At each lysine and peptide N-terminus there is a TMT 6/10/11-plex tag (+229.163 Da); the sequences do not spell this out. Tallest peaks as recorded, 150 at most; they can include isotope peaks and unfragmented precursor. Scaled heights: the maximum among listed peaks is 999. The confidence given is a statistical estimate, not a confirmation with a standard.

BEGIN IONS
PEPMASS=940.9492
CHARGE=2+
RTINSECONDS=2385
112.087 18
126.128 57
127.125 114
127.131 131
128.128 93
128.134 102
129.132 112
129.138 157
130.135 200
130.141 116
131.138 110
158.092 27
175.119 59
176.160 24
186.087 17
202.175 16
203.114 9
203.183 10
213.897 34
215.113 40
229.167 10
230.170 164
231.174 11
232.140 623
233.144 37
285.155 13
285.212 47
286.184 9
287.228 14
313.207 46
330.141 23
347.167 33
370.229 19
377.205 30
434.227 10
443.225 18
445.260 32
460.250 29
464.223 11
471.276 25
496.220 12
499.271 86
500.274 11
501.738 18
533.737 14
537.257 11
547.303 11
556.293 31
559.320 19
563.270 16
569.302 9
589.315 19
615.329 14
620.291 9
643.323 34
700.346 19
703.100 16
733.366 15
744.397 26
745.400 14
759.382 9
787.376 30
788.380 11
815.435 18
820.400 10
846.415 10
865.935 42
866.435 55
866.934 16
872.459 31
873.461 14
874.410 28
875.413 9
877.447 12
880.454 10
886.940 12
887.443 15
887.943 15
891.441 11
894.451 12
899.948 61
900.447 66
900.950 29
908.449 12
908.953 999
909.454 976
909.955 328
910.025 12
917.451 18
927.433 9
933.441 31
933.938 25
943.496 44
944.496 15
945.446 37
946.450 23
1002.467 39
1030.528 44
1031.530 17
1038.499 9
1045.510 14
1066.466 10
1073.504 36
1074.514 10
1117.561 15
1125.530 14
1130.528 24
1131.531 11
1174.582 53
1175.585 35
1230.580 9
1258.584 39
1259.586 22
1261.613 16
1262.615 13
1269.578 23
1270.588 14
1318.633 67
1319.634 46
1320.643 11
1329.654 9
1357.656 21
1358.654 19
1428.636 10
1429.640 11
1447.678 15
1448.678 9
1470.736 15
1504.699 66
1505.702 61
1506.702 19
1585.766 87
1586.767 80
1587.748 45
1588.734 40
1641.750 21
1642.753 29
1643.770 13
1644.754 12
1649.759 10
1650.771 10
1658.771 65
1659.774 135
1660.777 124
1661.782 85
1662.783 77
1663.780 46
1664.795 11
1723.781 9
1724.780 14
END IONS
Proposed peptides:
* M(ox)GEGSGSSAGAGQVLDGR [near certain]
Modified residues: oxidation on M1
Formula: C71[13C]4H126N23[15N]O30S
Calculated mass: 1879.8897 Da
Mass error: -3.1 ppm
Matched intensity: 78%
Bonds covered: 16 of 17
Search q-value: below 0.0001
Source protein: Immunoglobulin-like and fibronectin type III domain-containing protein 1 (A0A3Q2HDI2)
Position in protein: 1519-1536
Protein's organism: Equus caballus
Neutral mass: 1879.884 Da
Fragment matches: [(112.09, "imm. R-NH3"), (126.13, "reporter"), (127.13, "reporter"), (127.13, "reporter"), (128.13, "reporter"), (128.13, "reporter"), (129.13, "reporter"), (129.14, "reporter"), (130.14, "reporter"), (130.14, "reporter"), (131.14, "reporter"), (158.09, "y(1)-NH3"), (175.12, "y(1)"), (186.09, "int GAG"), (215.11, "y(2)-NH3"), (230.17, "tag ion"), (231.17, "tag ion iso1"), (232.14, "y(2)"), (233.14, "y(2) iso1"), (285.16, "int GQV"), (330.14, "y(3)-NH3"), (347.17, "y(3)"), (370.23, "b(2)-CH4SO"), (377.21, "b(1)"), (434.23, "b(2)"), (443.23, "y(4)-NH3"), (460.25, "y(4)"), (499.27, "b(3)-CH4SO"), (500.27, "b(3)-CH4SO iso1"), (556.29, "b(4)-CH4SO"), (559.32, "y(5)"), (563.27, "b(3)"), (620.29, "b(4)"), (643.32, "b(5)-CH4SO"), (700.35, "b(6)-CH4SO"), (744.40, "y(7)"), (745.40, "y(7) iso1"), (787.38, "b(7)-CH4SO"), (788.38, "b(7)-CH4SO iso1"), (815.44, "y(8)"), (872.46, "y(9)"), (873.46, "y(9) iso1"), (874.41, "b(8)-CH4SO"), (875.41, "b(8)-CH4SO iso1"), (908.95, "precursor-CH4SO(2+)"), (909.45, "precursor-CH4SO(2+) iso1"), (909.96, "precursor-CH4SO(2+) iso2"), (943.50, "y(10)"), (944.50, "y(10) iso1"), (945.45, "b(9)-CH4SO"), (946.45, "b(9)-CH4SO iso1"), (1002.47, "b(10)-CH4SO"), (1030.53, "y(11)"), (1031.53, "y(11) iso1"), (1066.47, "b(10)"), (1073.50, "b(11)-CH4SO"), (1074.51, "b(11)-CH4SO iso1"), (1117.56, "y(12)"), (1130.53, "b(12)-CH4SO"), (1131.53, "b(12)-CH4SO iso1"), (1174.58, "y(13)"), (1175.59, "y(13) iso1"), (1258.58, "b(13)-CH4SO"), (1259.59, "b(13)-CH4SO iso1"), (1261.61, "y(14)"), (1262.62, "y(14) iso1"), (1318.63, "y(15)"), (1319.63, "y(15) iso1"), (1320.64, "y(15) iso2"), (1357.66, "b(14)-CH4SO"), (1358.65, "b(14)-CH4SO iso1"), (1447.68, "y(16)"), (1448.68, "y(16) iso1"), (1470.74, "b(15)-CH4SO"), (1504.70, "y(17)"), (1505.70, "y(17) iso1"), (1506.70, "y(17) iso2"), (1585.77, "b(16)-CH4SO"), (1586.77, "b(16)-CH4SO iso1"), (1649.76, "b(16)"), (1650.77, "b(16) iso1")]

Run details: Biological source: Equus caballus. Sample conditions: strain: Warmblood; material: gluteus medius muscle; mixed groups: myofibrillar myopathy and control horses in one TMT10 set; extract: RIPA buffer protein extract, tryptic peptides. The proteins had been digested by trypsin. Acquired on Q Exactive HF.